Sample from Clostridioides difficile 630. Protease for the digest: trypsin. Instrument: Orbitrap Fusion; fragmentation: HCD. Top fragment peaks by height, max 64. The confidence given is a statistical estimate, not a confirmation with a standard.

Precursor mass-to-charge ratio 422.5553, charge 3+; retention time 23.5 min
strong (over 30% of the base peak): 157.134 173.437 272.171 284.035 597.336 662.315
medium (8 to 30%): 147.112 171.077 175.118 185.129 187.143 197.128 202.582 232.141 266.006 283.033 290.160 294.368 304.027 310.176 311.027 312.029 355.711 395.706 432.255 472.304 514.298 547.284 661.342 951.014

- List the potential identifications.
  1. NTIFKDDSIGR: 0.99

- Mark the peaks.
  {"662.32": "y6", "432.26": "y4", "547.28": "y5", "232.14": "y2", "175.12": "y1", "395.71": "y7(2+)"}